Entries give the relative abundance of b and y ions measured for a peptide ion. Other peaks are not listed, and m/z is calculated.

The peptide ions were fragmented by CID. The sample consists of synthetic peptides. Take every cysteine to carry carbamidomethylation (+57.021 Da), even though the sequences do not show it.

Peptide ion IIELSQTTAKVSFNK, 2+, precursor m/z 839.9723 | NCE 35
261.156[4] "y2"
356.218[16] "b3"
397.232[6] "y7^2+"
408.224[16] "y3"
469.302[6] "b4"
495.256[59] "y4"
498.280[3] "y9^2+"
543.314[5] "b10^2+"
556.334[5] "b5"
562.309[9] "y10^2+"
594.325[30] "y5"
605.825[18] "y11^2+"
636.364[4] "b12^2+"
662.367[44] "y12^2+"
684.393[7] "b6"
722.420[23] "y6"
726.888[100] "y13^2+"
783.430[28] "y14^2+"
785.440[7] "b7"
793.457[27] "y7"
886.488[3] "b8"
894.504[26] "y8"
957.525[10] "b9"
995.552[35] "y9"
1085.620[6] "b10"
1123.611[18] "y10"
1184.688[51] "b11"
1210.643[48] "y11"
1271.721[9] "b12"
1323.727[17] "y12"
1418.789[6] "b13"
1452.769[16] "y13"
1532.832[7] "b14"

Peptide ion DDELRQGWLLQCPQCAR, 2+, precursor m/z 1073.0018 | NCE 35
360.104[1] "b3"
406.187[1] "y3"
473.188[1] "b4"
534.245[1] "y4"
557.270[1] "b9^2+"
573.281[1] "y9^2+"
629.289[3] "b5"
631.298[6] "y5"
666.321[1] "y10^2+"
757.348[2] "b6"
791.329[7] "y6"
806.383[1] "b13^2+"
814.369[1] "b7"
836.912[2] "y13^2+"
870.412[1] "b14^2+"
893.454[42] "y14^2+"
919.387[6] "y7"
950.427[1] "b15^2+"
957.975[100] "y15^2+"
985.946[1] "b16^2+"
1000.448[4] "b8"
1015.488[84] "y16^2+"
1032.471[10] "y8"
1113.532[3] "b9"
1145.555[6] "y9"
1226.616[5] "b10"
1331.635[4] "y10"
1354.675[7] "b11"
1388.656[9] "y11"
1514.706[5] "b12"
1516.715[7] "y12"
1611.758[1] "b13"
1672.816[1] "y13"
1739.817[1] "b14"
1785.900[1] "y14"
1899.848[1] "b15"
1970.885[2] "b16"

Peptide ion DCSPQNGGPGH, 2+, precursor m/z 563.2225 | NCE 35
213.098[1] "y2"
276.065[23] "b2"
310.151[12] "y3"
363.097[30] "b3"
367.172[10] "y4"
382.178[10] "y8^2+"
424.194[23] "y5"
425.694[17] "y9^2+"
460.150[1] "b4"
505.709[14] "y10^2+"
538.237[19] "y6"
588.208[6] "b5"
666.295[2] "y7"
702.251[8] "b6"
759.273[1] "b7"
763.348[100] "y8"
816.294[4] "b8"
850.380[75] "y9"
913.347[1] "b9"
970.368[1] "b10"

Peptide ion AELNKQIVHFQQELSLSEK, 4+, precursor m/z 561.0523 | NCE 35
182.097[1] "y3^2+"
201.087[6] "b2"
238.639[1] "y4^2+"
276.155[3] "y2"
282.155[5] "y5^2+"
314.171[1] "b3"
342.687[1] "b6^2+"
345.198[2] "b9^3+"
363.187[17] "y3"
394.221[2] "b10^3+"
399.229[3] "b7^2+"
403.219[2] "y7^2+"
428.214[4] "b4"
448.764[3] "b8^2+"
449.230[3] "y11^3+"
467.248[1] "y8^2+"
476.271[22] "y4"
479.593[18] "b12^3+"
482.253[2] "y12^3+"
517.293[6] "b9^2+"
522.607[82] "b13^3+"
531.277[7] "y9^2+"
563.304[1] "y5"
589.313[16] "b15^3+"
605.332[1] "y15^3+"
627.007[5] "b16^3+"
643.346[12] "y16^3+"
654.857[15] "b11^2+"
656.018[7] "b17^3+"
673.341[1] "y11^2+"
676.388[28] "y6"
681.041[11] "y17^3+"
684.367[3] "b6"
718.886[26] "b12^2+"
722.875[4] "y12^2+"
779.417[1] "y13^2+"
783.407[100] "b13^2+"
797.452[1] "b7"
805.430[8] "y7"
839.949[13] "b14^2+"
843.446[1] "y14^2+"
883.465[4] "b15^2+"
896.520[1] "b8"
907.494[1] "y15^2+"
933.489[1] "y8"
940.007[1] "b16^2+"
964.515[1] "y16^2+"
983.523[1] "b17^2+"
1033.579[1] "b9"
1180.647[1] "b10"

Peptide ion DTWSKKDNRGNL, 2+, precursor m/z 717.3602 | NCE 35
217.082[4] "b2"
246.145[1] "y2"
303.166[1] "y3"
403.161[2] "b3"
408.720[1] "y7^2+"
459.267[4] "y4"
488.230[3] "b8^2+"
490.193[8] "b4"
516.283[22] "y9^2+"
566.281[8] "b9^2+"
573.310[71] "y5"
594.791[13] "b10^2+"
609.323[36] "y10^2+"
618.288[2] "b5"
659.847[100] "y11^2+"
688.337[41] "y6"
746.383[8] "b6"
816.432[51] "y7"
861.410[29] "b7"
944.527[17] "y8"
975.453[1] "b8"
1031.559[19] "y9"
1188.576[2] "b10"
1217.639[1] "y10"